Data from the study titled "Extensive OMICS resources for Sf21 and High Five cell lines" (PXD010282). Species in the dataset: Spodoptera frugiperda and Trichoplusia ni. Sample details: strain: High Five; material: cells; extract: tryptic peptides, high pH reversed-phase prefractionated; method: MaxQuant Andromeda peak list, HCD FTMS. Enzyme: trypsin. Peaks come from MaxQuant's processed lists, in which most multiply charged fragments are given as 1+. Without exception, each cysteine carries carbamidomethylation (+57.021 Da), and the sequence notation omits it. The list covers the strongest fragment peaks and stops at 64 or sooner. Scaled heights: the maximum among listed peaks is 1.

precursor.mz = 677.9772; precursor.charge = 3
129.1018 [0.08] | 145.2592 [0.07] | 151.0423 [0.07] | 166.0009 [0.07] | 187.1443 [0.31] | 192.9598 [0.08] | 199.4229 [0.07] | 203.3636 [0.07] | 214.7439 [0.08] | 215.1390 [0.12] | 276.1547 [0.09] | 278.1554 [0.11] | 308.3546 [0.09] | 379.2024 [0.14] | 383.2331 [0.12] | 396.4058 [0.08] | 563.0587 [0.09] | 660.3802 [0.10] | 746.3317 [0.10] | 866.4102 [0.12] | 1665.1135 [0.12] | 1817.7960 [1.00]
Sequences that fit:
1. LTPTEM[+15.9949]TTSSTGFDRDEK (confidence 60%)
Annotated peaks: y16 = 1817.7960; a2 = 187.1443; y7 = 866.4102; b2 = 215.1390; y2 = 276.1547; y1-H2O = 129.1018